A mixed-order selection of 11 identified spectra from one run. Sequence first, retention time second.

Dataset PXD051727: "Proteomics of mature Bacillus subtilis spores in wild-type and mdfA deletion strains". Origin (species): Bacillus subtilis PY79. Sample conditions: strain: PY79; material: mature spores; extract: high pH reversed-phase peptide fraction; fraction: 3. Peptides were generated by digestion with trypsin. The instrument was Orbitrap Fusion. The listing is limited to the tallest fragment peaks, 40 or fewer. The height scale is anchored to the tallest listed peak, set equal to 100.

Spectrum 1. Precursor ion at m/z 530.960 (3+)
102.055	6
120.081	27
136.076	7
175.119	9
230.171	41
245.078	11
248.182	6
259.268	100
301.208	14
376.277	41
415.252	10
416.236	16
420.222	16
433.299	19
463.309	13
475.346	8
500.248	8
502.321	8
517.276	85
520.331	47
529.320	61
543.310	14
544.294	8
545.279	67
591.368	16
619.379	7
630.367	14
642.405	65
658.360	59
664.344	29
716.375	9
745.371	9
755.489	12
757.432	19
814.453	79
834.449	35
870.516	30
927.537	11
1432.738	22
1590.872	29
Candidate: [+229.1629]-EGEIVGIFPSGTR (0.99)
Annotated peaks: 175.119 (y1), 420.222 (y4), 517.276 (y5), 664.344 (y6), 834.449 (y8), 416.236 (b2), 545.279 (b3), 658.360 (b4), 757.432 (b5), 814.453 (b6), 927.537 (b7), 500.248 (y5-NH3), 630.367 (a4), 1590.872 (prec), 102.055 (imm E), 120.081 (imm F), 230.171 (tag ion)
Further peaks fit a co-eluting peptide: [+229.1629]-AIDLLDEAGSK[+229.1629], 3+, precursor 530.64. Ions: 376.277 (y1), 463.309 (y2), 520.331 (y3), 529.320 (b3), 591.368 (y4), 642.405 (b4), 755.489 (b5), 870.516 (b6)
Retention time: 71.0 min

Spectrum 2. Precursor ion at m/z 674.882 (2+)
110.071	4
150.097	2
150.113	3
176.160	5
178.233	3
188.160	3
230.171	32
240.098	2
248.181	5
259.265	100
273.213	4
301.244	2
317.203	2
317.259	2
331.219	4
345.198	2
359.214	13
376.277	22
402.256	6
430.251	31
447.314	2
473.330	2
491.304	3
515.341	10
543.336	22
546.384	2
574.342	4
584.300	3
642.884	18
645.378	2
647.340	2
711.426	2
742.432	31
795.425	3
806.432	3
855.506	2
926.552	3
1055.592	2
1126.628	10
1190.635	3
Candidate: [+229.1629]-EAIPAM[+15.9949]DK[+229.1629] (0.99)
Annotated peaks: 376.277 (y1), 491.304 (y2), 806.432 (y5), 359.214 (b1), 430.251 (b2), 543.336 (b3), 711.426 (b5), 574.342 (y3-CH4SO), 645.378 (y4-CH4SO), 742.432 (y5-CH4SO), 926.552 (y7-CH4SO), 331.219 (a1), 402.256 (a2), 515.341 (a3), 642.884 (prec-CH4SO 2+), 230.171 (tag ion)
Retention time: 32.9 min

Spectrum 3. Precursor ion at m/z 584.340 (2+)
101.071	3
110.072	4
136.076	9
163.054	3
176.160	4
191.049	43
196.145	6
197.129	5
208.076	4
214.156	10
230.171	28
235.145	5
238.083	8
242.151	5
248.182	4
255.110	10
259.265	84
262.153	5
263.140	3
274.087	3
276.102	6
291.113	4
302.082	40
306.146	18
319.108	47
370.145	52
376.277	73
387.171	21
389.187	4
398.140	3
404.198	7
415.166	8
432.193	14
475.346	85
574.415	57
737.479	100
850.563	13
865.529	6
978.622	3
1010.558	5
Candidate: [+42.0106]-M[+15.9949]QIYVVK[+229.1629] (0.90)
Annotated peaks: 376.277 (y1), 475.346 (y2), 574.415 (y3), 737.479 (y4), 850.563 (y5), 978.622 (y6), 214.156 (int. QI-CO), 235.145 (int. YV-CO), 242.151 (int. QI), 263.140 (int. YV), 101.071 (imm Q), 136.076 (imm Y), 230.171 (tag ion)
Retention time: 50.9 min

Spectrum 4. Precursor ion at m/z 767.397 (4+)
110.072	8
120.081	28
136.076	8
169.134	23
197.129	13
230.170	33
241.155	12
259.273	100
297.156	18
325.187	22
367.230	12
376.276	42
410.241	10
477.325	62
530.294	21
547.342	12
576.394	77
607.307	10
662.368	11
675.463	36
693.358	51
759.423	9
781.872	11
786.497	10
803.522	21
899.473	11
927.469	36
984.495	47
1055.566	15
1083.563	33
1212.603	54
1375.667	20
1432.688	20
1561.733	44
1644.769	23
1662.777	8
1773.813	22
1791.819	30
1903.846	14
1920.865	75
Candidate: [+229.1629]-HYYPHGVEYGETEEFPVQVVTK[+229.1629] (0.99)
Annotated peaks: 376.276 (y1), 477.325 (y2), 576.394 (y3), 675.463 (y4), 803.522 (y5), 367.230 (b1), 530.294 (b2), 693.358 (b3), 927.469 (b5), 984.495 (b6), 1083.563 (b7), 1212.603 (b8), 1375.667 (b9), 1432.688 (b10), 1561.733 (b11), 1662.777 (b12), 1791.819 (b13), 1920.865 (b14), 786.497 (y5-NH3), 1644.769 (b12-H2O), 1773.813 (b13-H2O), 899.473 (a5), 1055.566 (a7), 169.134 (int. PV-CO), 197.129 (int. PV), 325.187 (int. PVQ), 110.072 (imm H), 120.081 (imm F), 136.076 (imm Y), 230.170 (tag ion)
Retention time: 77.5 min

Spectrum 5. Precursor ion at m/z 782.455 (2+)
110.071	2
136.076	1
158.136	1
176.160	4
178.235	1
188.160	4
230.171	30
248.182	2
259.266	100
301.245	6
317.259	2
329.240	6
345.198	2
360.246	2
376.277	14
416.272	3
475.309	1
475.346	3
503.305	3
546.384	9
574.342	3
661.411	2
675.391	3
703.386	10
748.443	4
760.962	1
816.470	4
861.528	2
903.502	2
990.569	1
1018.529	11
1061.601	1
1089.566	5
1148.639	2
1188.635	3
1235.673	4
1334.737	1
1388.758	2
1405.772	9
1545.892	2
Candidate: [+229.1629]-VSSAELSDAVK[+229.1629] (0.99)
Annotated peaks: 376.277 (y1), 475.346 (y2), 546.384 (y3), 661.411 (y4), 748.443 (y5), 861.528 (y6), 990.569 (y7), 1061.601 (y8), 1148.639 (y9), 1235.673 (y10), 329.240 (b1), 416.272 (b2), 503.305 (b3), 574.342 (b4), 703.386 (b5), 816.470 (b6), 903.502 (b7), 1018.529 (b8), 1089.566 (b9), 1188.635 (b10), 301.245 (a1), 475.309 (a3), 675.391 (a5), 230.171 (tag ion)
Retention time: 51.9 min

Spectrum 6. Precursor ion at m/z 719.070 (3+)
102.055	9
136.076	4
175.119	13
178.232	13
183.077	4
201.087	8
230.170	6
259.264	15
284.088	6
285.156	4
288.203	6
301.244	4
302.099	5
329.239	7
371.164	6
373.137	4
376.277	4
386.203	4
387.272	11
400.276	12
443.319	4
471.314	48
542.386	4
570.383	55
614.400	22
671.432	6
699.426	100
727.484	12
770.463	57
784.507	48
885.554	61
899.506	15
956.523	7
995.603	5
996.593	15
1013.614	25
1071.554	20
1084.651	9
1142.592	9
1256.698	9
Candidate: [+229.1629]-VAAVEAEGDAQTGINIVLR (0.99)
Annotated peaks: 175.119 (y1), 288.203 (y2), 387.272 (y3), 614.400 (y5), 727.484 (y6), 784.507 (y7), 885.554 (y8), 1013.614 (y9), 1084.651 (y10), 1256.698 (y12), 329.239 (b1), 400.276 (b2), 471.314 (b3), 570.383 (b4), 699.426 (b5), 770.463 (b6), 899.506 (b7), 956.523 (b8), 1071.554 (b9), 1142.592 (b10), 995.603 (y9-H2O), 996.593 (y9-NH3), 301.244 (a1), 443.319 (a3), 542.386 (a4), 671.432 (a5), 183.077 (int. EA-H2O), 201.087 (int. EA), 284.088 (int. EGD-H2O), 285.156 (int. GIN), 302.099 (int. EGD), 373.137 (int. AEGD), 386.203 (int. TGIN), 102.055 (imm E), 230.170 (tag ion)
Retention time: 117.7 min

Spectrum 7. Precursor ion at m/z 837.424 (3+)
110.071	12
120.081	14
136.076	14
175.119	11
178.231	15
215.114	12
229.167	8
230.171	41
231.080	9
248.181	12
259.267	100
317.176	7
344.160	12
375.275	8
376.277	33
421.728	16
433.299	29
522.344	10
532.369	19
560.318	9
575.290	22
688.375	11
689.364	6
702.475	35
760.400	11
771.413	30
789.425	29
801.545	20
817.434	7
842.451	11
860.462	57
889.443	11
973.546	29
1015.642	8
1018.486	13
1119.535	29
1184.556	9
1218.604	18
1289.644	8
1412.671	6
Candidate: [+229.1629]-ETDITALM[+15.9949]TAVTEEAEASLNR (0.99)
Annotated peaks: 175.119 (y1), 560.318 (y5), 689.364 (y6), 760.400 (y7), 889.443 (y8), 1018.486 (y9), 1119.535 (y10), 1218.604 (y11), 1289.644 (y12), 575.290 (b3), 688.375 (b4), 789.425 (b5), 860.462 (b6), 973.546 (b7), 771.413 (b5-H2O), 842.451 (b6-H2O), 230.171 (tag ion)
Retention time: 97.0 min

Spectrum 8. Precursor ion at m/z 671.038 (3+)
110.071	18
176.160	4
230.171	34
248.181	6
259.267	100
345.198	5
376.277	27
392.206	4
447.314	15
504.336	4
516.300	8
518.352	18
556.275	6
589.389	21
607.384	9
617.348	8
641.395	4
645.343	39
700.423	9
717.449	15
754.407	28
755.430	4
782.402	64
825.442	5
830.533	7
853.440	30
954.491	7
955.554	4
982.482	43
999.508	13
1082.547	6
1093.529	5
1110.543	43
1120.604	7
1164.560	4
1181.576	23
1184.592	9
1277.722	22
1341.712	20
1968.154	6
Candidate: [+229.1629]-ASQEHAEQAIQAAAK[+229.1629] (0.99)
Annotated peaks: 376.277 (y1), 447.314 (y2), 518.352 (y3), 589.389 (y4), 717.449 (y5), 830.533 (y6), 516.300 (b3), 645.343 (b4), 782.402 (b5), 853.440 (b6), 982.482 (b7), 1110.543 (b8), 1181.576 (b9), 700.423 (y5-NH3), 1164.560 (b9-NH3), 617.348 (a4), 754.407 (a5), 825.442 (a6), 954.491 (a7), 1082.547 (a8), 110.071 (imm H), 230.171 (tag ion)
Retention time: 38.1 min

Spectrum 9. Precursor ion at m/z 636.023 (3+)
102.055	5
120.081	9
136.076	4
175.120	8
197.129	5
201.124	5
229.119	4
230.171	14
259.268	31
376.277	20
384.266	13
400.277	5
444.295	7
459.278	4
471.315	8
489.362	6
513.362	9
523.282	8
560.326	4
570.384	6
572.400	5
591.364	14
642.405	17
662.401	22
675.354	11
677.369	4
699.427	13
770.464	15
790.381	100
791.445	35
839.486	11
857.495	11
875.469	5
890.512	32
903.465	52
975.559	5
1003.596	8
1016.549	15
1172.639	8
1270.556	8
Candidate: [+229.1629]-GATTDDLLVEAFAVVR (0.99)
Annotated peaks: 175.120 (y1), 444.295 (y4), 591.364 (y5), 662.401 (y6), 791.445 (y7), 890.512 (y8), 1003.596 (y9), 459.278 (b3), 560.326 (b4), 675.354 (b5), 790.381 (b6), 903.465 (b7), 1016.549 (b8), 875.469 (a7), 201.124 (int. DL-CO), 229.119 (int. DL), 102.055 (imm E), 120.081 (imm F), 230.171 (tag ion)
Retention time: 104.4 min

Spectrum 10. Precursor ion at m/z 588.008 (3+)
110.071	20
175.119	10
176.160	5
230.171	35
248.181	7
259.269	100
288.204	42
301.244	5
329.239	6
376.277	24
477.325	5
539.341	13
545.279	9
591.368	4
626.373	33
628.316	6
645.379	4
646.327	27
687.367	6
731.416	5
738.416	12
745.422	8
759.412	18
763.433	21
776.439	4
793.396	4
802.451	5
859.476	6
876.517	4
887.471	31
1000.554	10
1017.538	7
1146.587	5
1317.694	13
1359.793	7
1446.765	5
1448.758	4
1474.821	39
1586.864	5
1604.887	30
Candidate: [+229.1629]-VTQSLEK[+229.1629]DDIR (0.99)
Annotated peaks: 175.119 (y1), 288.204 (y2), 329.239 (b1), 645.379 (b4), 1359.793 (b8), 1474.821 (b9), 301.244 (a1), 230.171 (tag ion)
Retention time: 42.1 min

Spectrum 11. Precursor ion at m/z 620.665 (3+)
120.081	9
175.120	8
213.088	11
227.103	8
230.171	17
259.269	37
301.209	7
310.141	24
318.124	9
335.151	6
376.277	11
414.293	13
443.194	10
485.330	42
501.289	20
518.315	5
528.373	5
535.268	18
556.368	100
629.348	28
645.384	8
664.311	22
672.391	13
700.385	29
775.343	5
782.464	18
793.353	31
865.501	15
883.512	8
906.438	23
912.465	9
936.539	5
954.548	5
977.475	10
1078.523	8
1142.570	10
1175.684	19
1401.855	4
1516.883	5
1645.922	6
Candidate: [+229.1629]-ALAAPETALEESLC[+57.0215]R (0.99)
Annotated peaks: 175.120 (y1), 335.151 (y2), 535.268 (y4), 664.311 (y5), 793.353 (y6), 906.438 (y7), 977.475 (y8), 1078.523 (y9), 301.209 (b1), 414.293 (b2), 485.330 (b3), 556.368 (b4), 782.464 (b6), 883.512 (b7), 954.548 (b8), 318.124 (y2-NH3), 775.343 (y6-H2O), 865.501 (b7-H2O), 936.539 (b8-H2O), 528.373 (a4), 227.103 (int. PE), 230.171 (tag ion)
Retention time: 84.7 min